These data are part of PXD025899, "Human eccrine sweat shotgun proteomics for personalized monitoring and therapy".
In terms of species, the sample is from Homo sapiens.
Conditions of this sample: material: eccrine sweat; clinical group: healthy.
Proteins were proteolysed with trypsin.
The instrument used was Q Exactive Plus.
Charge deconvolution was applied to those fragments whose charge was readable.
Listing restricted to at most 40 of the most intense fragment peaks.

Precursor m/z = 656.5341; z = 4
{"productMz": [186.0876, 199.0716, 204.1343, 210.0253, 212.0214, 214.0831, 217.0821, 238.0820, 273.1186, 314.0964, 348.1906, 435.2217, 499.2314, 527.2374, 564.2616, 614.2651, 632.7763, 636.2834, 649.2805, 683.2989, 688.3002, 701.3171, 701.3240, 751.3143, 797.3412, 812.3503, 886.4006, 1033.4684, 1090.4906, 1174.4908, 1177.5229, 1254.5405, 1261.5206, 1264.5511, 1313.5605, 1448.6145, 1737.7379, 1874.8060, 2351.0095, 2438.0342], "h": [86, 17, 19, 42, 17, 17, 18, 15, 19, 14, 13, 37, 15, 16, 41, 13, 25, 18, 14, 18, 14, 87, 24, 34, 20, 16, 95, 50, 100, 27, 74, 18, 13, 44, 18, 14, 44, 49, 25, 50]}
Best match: GQSSGFGQHGSGSGQSSGFGQHESGSGK
Certainty: near certain
PTMs: none
Molecular formula: C105H155N37O43
Monoisotopic mass: 2622.1079 Da
Matched intensity: 72%
Protein match: Filaggrin-2 (FLG2, Q5D862)
Protein positions: 956-983
Taxon: Homo sapiens
Cleavage: one end was not made by the enzyme
Matched peaks: 1090.4906: y11, 886.4006: y9, 186.0876: b2, 1177.5229: y12, 1033.4684: y10, 2438.0342: y26, 1874.8060: y20, 1264.5511: y13, 1737.7379: b19, 564.2616: y6, 435.2217: y5, 1174.4908: b13, 632.7763: y13²⁺, 2351.0095: y25, 701.3240: y7, 797.3412: y17²⁺, 273.1186: b3, 204.1343: y2, 683.2989: y7-H2O, 217.0821: ES internal, 199.0716: ES-H2O internal, 812.3503: y8-NH3, 688.3002: y14-NH3²⁺, 348.1906: y4